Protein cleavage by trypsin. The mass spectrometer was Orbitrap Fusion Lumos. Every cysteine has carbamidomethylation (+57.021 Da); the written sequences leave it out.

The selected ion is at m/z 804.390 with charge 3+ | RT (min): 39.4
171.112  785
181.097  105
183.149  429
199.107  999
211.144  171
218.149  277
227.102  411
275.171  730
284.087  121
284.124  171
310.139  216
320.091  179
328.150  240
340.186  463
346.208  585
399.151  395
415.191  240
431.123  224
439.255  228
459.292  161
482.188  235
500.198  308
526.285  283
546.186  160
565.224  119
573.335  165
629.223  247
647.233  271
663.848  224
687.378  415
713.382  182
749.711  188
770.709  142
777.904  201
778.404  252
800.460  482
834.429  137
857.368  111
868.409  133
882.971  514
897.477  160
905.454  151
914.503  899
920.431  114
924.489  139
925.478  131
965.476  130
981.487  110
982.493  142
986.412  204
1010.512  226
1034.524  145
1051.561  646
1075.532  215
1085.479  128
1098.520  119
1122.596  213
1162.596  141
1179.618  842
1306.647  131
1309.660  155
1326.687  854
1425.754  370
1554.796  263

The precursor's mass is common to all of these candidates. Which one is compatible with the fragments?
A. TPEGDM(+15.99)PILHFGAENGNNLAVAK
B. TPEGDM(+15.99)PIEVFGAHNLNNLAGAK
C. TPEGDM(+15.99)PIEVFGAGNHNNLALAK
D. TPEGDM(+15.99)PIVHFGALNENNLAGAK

It's B: TPEGDM(+15.99)PIEVFGAHNLNNLAGAK. How many b and y ions does each candidate match? 9 for A, 26 for B, 19 for C and 14 for D.

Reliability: 0.99
Assigned peaks:
ion	m/z
y2	218.15
y3	275.17
y4	346.21
y5	459.29
y6	573.34
y7	687.38
y8	800.46
y9	914.50
y10	1051.56
y10^2+	526.29
y11	1122.60
y12	1179.62
y13	1326.69
y13^2+	663.85
y14	1425.75
y14^2+	713.38
y15	1554.80
y15^2+	777.90
y17^2+	882.97
y22^3+	770.71
b2	199.11
b3	328.15
b5	500.20
b6	647.23
b8	857.37
b9	986.41
b10	1085.48
y9-17	897.48
y12-17	1162.60
y13-17	1309.66
y21-17^2+	1098.52
b2-18	181.10
b3-18	310.14
b5-18	482.19
b6-18	629.22
a2	171.11
int(PI-28)	183.15
int(PI)	211.14
int(PE)	227.10
int(PEG)	284.12
int(GDM(+15.99))	320.09
int(PIE)	340.19
int(PEGD)	399.15
int(PIEV)	439.26
int(PEGDM(+15.99))	546.19
y15^2+ isotope	778.40